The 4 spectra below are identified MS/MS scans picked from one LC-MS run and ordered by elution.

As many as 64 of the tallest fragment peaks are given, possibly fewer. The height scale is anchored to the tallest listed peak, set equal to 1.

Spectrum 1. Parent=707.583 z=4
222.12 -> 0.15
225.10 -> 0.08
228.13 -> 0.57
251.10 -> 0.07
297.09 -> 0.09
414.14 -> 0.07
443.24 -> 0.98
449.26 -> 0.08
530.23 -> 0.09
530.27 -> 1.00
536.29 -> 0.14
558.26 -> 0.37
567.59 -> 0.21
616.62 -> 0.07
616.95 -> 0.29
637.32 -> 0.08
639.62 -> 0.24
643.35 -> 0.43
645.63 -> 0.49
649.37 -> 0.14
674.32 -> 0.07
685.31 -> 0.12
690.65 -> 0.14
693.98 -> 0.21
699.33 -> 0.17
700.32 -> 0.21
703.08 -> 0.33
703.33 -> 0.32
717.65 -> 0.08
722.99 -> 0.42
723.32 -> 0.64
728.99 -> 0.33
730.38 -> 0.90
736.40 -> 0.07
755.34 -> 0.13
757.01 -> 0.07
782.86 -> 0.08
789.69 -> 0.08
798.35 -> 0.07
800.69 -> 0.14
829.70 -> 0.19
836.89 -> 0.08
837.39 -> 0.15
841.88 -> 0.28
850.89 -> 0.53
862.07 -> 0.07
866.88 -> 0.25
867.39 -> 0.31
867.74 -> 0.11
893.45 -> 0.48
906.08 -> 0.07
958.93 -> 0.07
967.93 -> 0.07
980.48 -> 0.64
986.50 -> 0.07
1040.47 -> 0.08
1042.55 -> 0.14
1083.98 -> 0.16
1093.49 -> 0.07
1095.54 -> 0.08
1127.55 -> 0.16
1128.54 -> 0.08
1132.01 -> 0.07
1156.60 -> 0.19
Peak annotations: 443.24 [y4], 222.12 [y4(2+)], 530.27 [y5 +S], 643.35 [y6 +L], 730.38 [y7 +S], 893.45 [y8 +Y], 980.48 [y9 +S], 1127.55 [y10 +F], 798.35 [y14(2+)], 866.88 [y15(2+) +H], 1132.01 [y20(2+)], 800.69 [y21(3+) +H], 829.70 [y22(3+) +S], 867.39 [y23(3+) +L], 228.13 [b2 +LN], 1095.54 [b10], 674.32 [b12(2+) +HD], 850.89 [b15(2+) +ESH], 567.59 [b15(3+)], 616.62 [b16(3+) +F], 967.93 [b17(2+) +S], 645.63 [b17(3+)], 728.99 [b19(3+) +YS], 841.88 [b15-H2O(2+)], 958.93 [b17-H2O(2+)], 1040.47 [b18-H2O(2+)], 1083.98 [b19-H2O(2+)], 703.08 [precursor-H2O(4+)], 703.33 [precursor-NH3(4+)], 225.10 [int(SH)], 251.10 [int(SY)]
Potential peptides:
  LNLSHSETNVHDESHFSYSLSPGNR (0.99)
PTMs: none; Elemental formula: C120H179N37O43; Organism: Homo sapiens; Residues whose order the peaks leave open: L1-N2, S6-V10, E13-H15, P22-R25

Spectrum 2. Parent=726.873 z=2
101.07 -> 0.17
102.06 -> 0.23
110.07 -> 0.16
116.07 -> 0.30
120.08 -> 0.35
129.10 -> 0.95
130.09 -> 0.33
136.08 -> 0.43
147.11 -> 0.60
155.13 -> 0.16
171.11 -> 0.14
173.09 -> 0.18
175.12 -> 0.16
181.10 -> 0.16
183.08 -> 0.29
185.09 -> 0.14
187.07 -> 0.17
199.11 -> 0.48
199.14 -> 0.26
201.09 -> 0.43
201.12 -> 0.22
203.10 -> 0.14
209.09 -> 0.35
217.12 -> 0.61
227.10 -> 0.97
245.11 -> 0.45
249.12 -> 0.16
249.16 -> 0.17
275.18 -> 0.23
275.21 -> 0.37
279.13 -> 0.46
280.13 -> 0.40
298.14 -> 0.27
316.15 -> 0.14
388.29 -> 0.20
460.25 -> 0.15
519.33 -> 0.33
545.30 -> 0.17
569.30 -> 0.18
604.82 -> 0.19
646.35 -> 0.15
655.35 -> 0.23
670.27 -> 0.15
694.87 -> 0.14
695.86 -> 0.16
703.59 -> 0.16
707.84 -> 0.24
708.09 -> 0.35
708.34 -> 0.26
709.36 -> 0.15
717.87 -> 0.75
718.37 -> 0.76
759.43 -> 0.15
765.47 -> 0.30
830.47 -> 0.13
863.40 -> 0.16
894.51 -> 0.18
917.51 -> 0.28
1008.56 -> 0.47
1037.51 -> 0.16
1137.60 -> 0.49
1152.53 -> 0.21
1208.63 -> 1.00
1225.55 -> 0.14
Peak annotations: 147.11 [y1 +K], 275.21 [y2 +K], 388.29 [y3 +L], 519.33 [y4 +M], 765.47 [y6 +FV], 894.51 [y7 +E], 1008.56 [y8 +N], 1137.60 [y9 +E], 569.30 [y9(2+)], 1208.63 [y10 +A], 604.82 [y10(2+)], 655.35 [y11(2+) +T], 245.11 [b2 +[+42.0106]-TT], 316.15 [b3 +A], 129.10 [y1-H2O], 130.09 [y1-NH3], 227.10 [b2-H2O], 298.14 [b3-H2O], 670.27 [b6-H2O], 116.07 [a1], 217.12 [a2], 717.87 [precursor-H2O(2+)], 173.09 [int(TA)], 183.08 [int(AE-H2O)], 201.09 [int(AE)], 102.06 [imm(E)], 120.08 [imm(F)], 718.37 [precursor-H2O(2+) M+1]
Potential peptides:
  [+42.0106]-TTAENEFVMLKK (0.99)
PTMs: acetylation on the N-terminus; Elemental formula: C64H105N15O21S; Organism: Homo sapiens; Residues whose order the peaks leave open: F7-V8

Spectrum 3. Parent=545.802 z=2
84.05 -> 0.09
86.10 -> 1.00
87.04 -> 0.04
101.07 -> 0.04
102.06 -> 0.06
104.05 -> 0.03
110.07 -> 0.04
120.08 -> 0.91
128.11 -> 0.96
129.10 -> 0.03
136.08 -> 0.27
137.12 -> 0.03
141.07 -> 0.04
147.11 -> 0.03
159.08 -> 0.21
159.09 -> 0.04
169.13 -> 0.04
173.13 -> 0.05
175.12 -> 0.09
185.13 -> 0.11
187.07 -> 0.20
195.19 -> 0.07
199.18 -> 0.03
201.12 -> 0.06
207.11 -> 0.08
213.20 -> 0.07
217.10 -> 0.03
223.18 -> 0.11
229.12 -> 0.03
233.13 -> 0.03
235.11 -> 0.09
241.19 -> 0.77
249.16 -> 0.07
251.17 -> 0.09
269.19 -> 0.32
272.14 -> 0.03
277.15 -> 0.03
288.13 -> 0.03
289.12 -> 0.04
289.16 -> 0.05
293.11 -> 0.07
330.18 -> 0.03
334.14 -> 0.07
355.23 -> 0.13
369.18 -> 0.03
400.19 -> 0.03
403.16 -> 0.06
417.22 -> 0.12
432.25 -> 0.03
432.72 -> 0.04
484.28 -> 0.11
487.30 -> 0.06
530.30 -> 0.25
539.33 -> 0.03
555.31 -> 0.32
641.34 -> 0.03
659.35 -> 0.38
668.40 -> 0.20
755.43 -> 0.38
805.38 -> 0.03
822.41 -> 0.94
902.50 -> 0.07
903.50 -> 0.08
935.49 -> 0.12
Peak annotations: 175.12 [y1 +R], 289.16 [y2 +N], 417.22 [y3 +Q], 530.30 [y4 +I], 659.35 [y5 +E], 822.41 [y6 +Y], 935.49 [y7 +L], 269.19 [b2 +[+42.0106]-LL], 432.25 [b3 +Y], 272.14 [y2-NH3], 400.19 [y3-NH3], 641.34 [y5-H2O], 805.38 [y6-NH3], 251.17 [b2-H2O], 128.11 [a1], 241.19 [a2], 249.16 [int(LY-CO)], 277.15 [int(LY)], 293.11 [int(YE)], 84.05 [imm(E-H2O)], 86.10 [imm(L/I)], 101.07 [imm(Q)], 102.06 [imm(E)], 136.08 [imm(Y)]
Potential peptides:
  [+42.0106]-LLYEIQNR (0.99)
PTMs: acetylation on the N-terminus; Elemental formula: C49H79N13O15; Organism: Homo sapiens; Residues whose order the peaks leave open: none

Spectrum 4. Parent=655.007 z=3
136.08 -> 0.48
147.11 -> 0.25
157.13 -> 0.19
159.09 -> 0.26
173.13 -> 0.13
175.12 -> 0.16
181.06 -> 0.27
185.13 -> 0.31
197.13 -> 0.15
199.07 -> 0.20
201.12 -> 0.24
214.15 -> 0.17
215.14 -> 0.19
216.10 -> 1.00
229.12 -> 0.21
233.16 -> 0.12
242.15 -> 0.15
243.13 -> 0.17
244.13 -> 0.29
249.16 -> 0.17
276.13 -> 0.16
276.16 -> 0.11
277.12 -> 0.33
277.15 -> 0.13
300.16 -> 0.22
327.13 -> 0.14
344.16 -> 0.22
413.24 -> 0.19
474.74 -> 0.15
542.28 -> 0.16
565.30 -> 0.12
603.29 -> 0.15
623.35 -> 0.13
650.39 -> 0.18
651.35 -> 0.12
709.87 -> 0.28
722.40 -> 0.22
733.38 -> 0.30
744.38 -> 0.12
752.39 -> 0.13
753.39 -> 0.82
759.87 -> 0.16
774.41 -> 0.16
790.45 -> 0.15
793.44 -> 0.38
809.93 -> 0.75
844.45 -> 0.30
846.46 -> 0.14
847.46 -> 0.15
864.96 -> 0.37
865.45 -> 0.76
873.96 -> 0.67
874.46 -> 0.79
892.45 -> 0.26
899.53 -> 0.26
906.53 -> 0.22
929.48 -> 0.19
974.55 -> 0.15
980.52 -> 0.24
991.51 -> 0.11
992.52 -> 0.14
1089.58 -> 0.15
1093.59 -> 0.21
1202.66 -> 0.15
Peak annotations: 147.11 [y1 +K], 276.16 [y2 +E], 733.38 [y6], 846.46 [y7 +L], 974.55 [y8 +K], 1089.58 [y9 +D], 1202.66 [y10 +L], 709.87 [y12(2+) +SE], 753.39 [y13(2+) +S], 809.93 [y14(2+) +L], 873.96 [y15(2+) +Q], 216.10 [b2 +SQ], 344.16 [b3 +Q], 744.38 [y13-H2O(2+)], 864.96 [y15-H2O(2+)], 865.45 [y15-NH3(2+)], 929.48 [y16-NH3(2+)], 199.07 [b2-NH3], 327.13 [b3-NH3], 173.13 [int(LS-CO)], 201.12 [int(LS)], 214.15 [int(QL-CO)], 215.14 [int(EL-CO)], 229.12 [int(LD)], 242.15 [int(QL)], 243.13 [int(EL)], 244.13 [int(DK)], 847.46 [y7 M+1], 874.46 [y15(2+) M+1]
Potential peptides:
  SQQLSSELDKLSQELEK picked at isotope +1 (0.90)
PTMs: none; Elemental formula: C82H140N22O33; Organism: Homo sapiens; Residues whose order the peaks leave open: S1-Q2, S6-E7, S12-L15

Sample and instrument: Sample species: Homo sapiens. Conditions of this sample: strain: A549; material: cells; treatment: TNF-alpha; extract: FLAG-TNF receptor complex pull-down, in-gel digestion; method: SILAC labelling; fraction: 2. Peptides were produced with trypsin as the protease. Precursors were fragmented using HCD.